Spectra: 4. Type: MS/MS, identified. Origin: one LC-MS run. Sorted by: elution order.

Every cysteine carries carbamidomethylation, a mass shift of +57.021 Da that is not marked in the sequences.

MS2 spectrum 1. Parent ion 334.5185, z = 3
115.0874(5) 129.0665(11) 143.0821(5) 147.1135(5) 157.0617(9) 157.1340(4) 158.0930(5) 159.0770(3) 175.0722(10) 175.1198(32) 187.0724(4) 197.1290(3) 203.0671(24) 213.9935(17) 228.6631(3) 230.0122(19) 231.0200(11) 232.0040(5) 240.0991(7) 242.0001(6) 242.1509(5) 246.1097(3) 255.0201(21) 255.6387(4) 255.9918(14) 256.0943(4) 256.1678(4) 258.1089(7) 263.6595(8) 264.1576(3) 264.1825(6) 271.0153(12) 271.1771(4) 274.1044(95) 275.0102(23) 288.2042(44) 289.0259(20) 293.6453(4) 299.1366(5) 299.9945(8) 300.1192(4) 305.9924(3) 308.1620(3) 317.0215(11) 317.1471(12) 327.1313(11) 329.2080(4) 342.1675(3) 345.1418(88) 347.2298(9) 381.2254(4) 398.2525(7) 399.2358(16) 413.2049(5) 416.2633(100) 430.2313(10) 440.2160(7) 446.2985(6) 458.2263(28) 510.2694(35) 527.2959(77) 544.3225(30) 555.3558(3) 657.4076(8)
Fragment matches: y1 (175.1198), y2 (288.2042), y3 (416.2633), y4 (544.3225), y5 (657.4076), y5 2+ (329.2080), b2 (203.0671), b3 (274.1044), b4 (345.1418), b5 (458.2263), y1-NH3 (158.0930), y2-NH3 (271.1771), y3-H2O (398.2525), y3-NH3 (399.2358), y4-NH3 (527.2959), b3-H2O (256.0943), b4-H2O (327.1313), b5-H2O (440.2160), a2 (175.0722), a3 (246.1097), a4 (317.1471), a5 (430.2313), internal AA-CO (115.0874), internal AA (143.0821), internal DA-CO (159.0770), internal DA (187.0724), internal LQ (242.1509), internal AAL (256.1678), internal DAA (258.1089)
Candidates, best first:
  SDAALQQLR (0.99)
Monoisotopic mass: 1000.5302 Da; Explained intensity: 68%; Bonds covered: 7 of 8; Species: Homo sapiens

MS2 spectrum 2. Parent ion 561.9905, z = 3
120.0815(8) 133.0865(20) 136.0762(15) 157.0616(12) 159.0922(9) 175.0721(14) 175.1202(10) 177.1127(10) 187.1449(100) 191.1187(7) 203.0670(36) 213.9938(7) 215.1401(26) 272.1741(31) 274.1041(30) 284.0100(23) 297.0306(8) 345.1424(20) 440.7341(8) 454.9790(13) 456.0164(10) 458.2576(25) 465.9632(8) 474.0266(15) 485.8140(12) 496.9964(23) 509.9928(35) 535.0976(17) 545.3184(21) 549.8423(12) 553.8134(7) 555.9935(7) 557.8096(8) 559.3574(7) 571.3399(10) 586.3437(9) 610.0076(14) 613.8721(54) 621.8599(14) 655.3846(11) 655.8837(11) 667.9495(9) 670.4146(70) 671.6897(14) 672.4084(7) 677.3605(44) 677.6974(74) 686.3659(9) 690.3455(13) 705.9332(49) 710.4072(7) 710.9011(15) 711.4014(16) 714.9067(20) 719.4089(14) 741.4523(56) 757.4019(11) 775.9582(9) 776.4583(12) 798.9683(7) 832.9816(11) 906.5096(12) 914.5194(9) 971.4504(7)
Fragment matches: y1 (175.1202), y5 (559.3574), y9 2+ (485.8140), y10 2+ (549.8423), y11 2+ (613.8721), y12 2+ (670.4146), y13 2+ (705.9332), y14 2+ (741.4523), y15 2+ (798.9683), b2 (203.0670), b3 (274.1041), b4 (345.1424), a2 (175.0721)
Candidates, best first:
  SDAALQQLRAAALISR (0.99)
Monoisotopic mass: 1682.9428 Da; Explained intensity: 31%; Bonds covered: 9 of 15; Species: Homo sapiens

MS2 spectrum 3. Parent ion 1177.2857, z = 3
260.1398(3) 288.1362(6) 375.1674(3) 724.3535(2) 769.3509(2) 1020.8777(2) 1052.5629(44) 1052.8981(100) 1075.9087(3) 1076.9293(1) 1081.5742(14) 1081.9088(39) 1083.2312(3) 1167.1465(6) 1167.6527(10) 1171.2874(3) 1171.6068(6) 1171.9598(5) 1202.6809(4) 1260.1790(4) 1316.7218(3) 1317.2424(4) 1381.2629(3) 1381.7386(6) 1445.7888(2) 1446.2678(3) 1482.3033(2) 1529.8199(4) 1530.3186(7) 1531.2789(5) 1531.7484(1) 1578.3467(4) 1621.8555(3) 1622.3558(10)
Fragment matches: y21 2+ (1167.1465), y22 2+ (1202.6809), y23 2+ (1260.1790), y24 2+ (1316.7218), y25 2+ (1381.2629), y26 2+ (1445.7888), y28 2+ (1529.8199), y29 2+ (1578.3467), y29 3+ (1052.5629), y30 2+ (1621.8555), y30 3+ (1081.5742), b2 (288.1362), b3 (375.1674), b7 (769.3509), a2 (260.1398), precursor-H2O 3+ (1171.2874), precursor-NH3 3+ (1171.6068), y29 3+ isotope (1052.8981), y30 3+ isotope (1081.9088), y21 2+ isotope (1167.6527), y28 2+ isotope (1530.3186), y30 2+ isotope (1622.3558)
Candidates, best first:
  TWSPPAEELDAPLTLQDAQGLKDVLLTAFAYR (0.90)
Monoisotopic mass: 3528.8141 Da; Explained intensity: 88%; Bonds covered: 9 of 31; Species: Homo sapiens

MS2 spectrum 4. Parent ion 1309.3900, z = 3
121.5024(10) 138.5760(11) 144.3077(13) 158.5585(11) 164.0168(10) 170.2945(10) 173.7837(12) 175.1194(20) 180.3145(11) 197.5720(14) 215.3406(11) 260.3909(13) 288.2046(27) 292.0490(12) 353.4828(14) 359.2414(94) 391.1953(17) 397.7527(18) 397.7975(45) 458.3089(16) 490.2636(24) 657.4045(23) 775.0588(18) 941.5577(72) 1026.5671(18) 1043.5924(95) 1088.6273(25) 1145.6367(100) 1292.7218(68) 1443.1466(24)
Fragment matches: y1 (175.1194), y2 (288.2046), y3 (359.2414), y4 (458.3089), y6 (657.4045), y9 (941.5577), y10 (1088.6273), y11 (1145.6367), y12 (1292.7218), b3 (391.1953), b4 (490.2636), b10 (1043.5924), b10-NH3 (1026.5671)
Candidates, best first:
  YNIVGVGNLIGPQVYITTNGAVYILFGFGNIQAVALR as its M+1 isotope (0.85)
  another sequence or form (0.15)
Monoisotopic mass: 3924.1302 Da; Explained intensity: 70%; Bonds covered: 12 of 36; Species: Homo sapiens

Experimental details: Taxon: Homo sapiens. Enzyme used for proteolysis: trypsin. Fragmented by HCD.